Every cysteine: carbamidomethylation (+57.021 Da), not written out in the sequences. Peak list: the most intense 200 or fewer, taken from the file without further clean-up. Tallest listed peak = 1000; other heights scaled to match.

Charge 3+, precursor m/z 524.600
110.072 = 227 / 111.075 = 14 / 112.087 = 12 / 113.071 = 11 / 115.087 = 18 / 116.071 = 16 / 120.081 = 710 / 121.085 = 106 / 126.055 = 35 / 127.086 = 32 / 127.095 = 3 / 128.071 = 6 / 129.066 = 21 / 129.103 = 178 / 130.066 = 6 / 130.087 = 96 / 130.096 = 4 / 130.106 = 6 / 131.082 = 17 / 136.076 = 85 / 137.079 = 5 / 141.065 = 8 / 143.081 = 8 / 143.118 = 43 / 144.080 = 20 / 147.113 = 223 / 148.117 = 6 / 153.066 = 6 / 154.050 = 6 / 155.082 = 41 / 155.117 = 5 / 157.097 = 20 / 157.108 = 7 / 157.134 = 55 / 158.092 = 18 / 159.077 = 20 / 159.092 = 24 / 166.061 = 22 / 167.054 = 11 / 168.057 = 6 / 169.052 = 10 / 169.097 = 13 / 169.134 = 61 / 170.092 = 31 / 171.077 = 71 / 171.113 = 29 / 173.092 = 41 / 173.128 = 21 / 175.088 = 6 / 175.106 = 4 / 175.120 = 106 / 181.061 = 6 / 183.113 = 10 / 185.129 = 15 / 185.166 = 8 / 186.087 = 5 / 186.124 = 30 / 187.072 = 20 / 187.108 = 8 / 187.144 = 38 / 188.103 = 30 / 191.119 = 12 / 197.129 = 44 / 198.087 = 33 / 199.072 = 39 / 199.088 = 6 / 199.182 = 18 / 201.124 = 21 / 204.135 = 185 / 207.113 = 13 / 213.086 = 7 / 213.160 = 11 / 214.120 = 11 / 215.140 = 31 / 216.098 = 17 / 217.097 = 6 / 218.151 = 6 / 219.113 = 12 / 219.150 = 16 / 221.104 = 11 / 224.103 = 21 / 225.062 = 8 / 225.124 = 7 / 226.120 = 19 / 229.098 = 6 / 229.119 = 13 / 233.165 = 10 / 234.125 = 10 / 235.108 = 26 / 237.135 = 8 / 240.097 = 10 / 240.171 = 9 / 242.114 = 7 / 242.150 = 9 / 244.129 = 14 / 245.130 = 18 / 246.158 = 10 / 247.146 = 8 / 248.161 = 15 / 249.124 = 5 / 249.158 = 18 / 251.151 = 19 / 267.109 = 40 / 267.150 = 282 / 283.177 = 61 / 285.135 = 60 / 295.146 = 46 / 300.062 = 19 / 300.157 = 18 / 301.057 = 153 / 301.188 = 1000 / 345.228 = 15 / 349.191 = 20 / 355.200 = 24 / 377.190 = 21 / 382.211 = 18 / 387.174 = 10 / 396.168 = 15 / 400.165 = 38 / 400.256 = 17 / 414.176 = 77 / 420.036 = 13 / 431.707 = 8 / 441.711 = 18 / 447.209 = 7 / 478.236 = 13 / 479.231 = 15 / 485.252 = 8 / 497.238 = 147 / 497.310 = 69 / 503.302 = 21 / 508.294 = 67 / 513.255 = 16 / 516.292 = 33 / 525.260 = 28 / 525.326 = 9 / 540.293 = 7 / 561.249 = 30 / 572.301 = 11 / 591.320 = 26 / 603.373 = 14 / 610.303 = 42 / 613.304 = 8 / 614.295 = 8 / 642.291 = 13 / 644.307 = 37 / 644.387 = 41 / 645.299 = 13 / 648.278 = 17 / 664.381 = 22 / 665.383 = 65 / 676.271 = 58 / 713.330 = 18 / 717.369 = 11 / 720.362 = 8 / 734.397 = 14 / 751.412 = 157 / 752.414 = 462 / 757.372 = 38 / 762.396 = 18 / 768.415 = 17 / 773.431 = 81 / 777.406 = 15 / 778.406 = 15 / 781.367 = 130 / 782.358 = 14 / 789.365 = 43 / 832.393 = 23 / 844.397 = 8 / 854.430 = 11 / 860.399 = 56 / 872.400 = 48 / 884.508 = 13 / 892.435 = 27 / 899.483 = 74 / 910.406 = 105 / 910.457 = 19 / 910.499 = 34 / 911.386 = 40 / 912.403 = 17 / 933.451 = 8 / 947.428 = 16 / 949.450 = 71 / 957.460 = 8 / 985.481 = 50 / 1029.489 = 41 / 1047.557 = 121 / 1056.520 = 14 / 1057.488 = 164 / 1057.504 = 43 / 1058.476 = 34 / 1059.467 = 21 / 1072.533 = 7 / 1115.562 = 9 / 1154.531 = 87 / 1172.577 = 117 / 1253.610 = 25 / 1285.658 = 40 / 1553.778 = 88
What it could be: {"QSALDFHEFPVPGK": 0.99}
Intensity explained: 51%
Bonds covered: 8 of 13
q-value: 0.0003
Residues whose order the peaks leave open: Q1-S2, D5-F9
Ion assignments: imm(H) (110.072); imm(H) 13C (111.075); imm(F) (120.081); imm(F) 13C (121.085); internal PG-CO (127.086); y1-H2O (129.103); y1-NH3 (130.087); internal SA-CO (131.082); internal SA-H2O (141.065); y1 (147.113); y1 13C (148.117); internal PG (155.082); internal AL-CO (157.134); internal SA (159.077); internal PV-CO (169.134); internal AL (185.129); y2-H2O (186.124); y2-NH3 (187.108); a2 (188.103); internal PV (197.129); b2-H2O (198.087); b2-NH3 (199.072); b2-H2O 13C (199.088); internal LD-CO (201.124); y2 (204.135); b2 (216.098); internal LD (229.119); internal FP (245.130); y5++ (249.158); internal HE (267.109); y3-H2O (283.177); internal FH (285.135); internal ALD (300.157); y3 (301.188); b4-H2O (382.211); internal FHE-H2O (396.168); internal DFH (400.165); y4 (400.256); internal FHE (414.176); b5-H2O (497.238); y5 (497.310); internal FHEF (561.249); b6-H2O (644.307); b7-H2O (781.367); b8-H2O (910.406); b8-NH3 (911.386); b10-H2O (1154.531); y10 (1172.577); b11-H2O (1253.610); y11 (1285.658)

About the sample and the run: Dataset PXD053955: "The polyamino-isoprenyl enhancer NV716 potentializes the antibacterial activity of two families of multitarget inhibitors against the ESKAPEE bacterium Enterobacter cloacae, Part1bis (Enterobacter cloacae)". Taxon: Enterobacter cloacae. Experimental condition: strain: ATCC 23355; material: cell lysate; extract: streptavidin enrichment of click-labelled proteins. The digestion used trypsin. The instrument in this experiment was Q Exactive Plus. These are deconvoluted peaks, so an ion of higher charge, the precursor included, can appear at its 1+ m/z.